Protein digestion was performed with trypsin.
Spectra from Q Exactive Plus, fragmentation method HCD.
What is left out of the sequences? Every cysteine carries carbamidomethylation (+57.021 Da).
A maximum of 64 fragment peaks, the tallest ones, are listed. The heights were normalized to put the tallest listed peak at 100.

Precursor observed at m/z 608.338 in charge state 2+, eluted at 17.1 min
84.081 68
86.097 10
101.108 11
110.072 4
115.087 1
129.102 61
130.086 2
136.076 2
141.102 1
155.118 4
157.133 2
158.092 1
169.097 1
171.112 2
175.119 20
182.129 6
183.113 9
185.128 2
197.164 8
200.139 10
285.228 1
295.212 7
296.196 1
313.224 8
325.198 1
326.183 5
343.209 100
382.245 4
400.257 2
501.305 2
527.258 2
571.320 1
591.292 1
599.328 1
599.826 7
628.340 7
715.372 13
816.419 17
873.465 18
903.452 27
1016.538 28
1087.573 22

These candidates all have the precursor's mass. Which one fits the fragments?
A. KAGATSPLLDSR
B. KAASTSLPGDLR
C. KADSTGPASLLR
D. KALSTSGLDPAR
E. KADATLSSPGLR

Option D: KALSTSGLDPAR.

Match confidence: 0.99
Marked peaks: 343.209 -> y3+, 84.081 -> imm K-NH3, 1016.538 -> y10+, 903.452 -> y9+, 1087.573 -> y11+, 175.119 -> y1+, 873.465 -> b9+, 816.419 -> y8+, 715.372 -> y7+, 101.108 -> a1+, 200.139 -> b2+, 86.097 -> imm L/I, 183.113 -> b2-NH3+, 313.224 -> b3+, 628.340 -> y6+, 599.826 -> precursor-NH3++, 295.212 -> b3-H2O+, 182.129 -> b2-H2O+, 326.183 -> y3-NH3+, 382.245 -> b4-H2O+, 400.257 -> b4+, 157.133 -> internal AL-CO, 171.112 -> internal GL, 185.128 -> internal AL, 501.305 -> b5+, 285.228 -> a3+, 296.196 -> b3-NH3+, 169.097 -> internal PA, 325.198 -> y3-H2O+, 571.320 -> y5+, 599.328 -> precursor-H2O++, 158.092 -> y1-NH3+, 141.102 -> internal PA-CO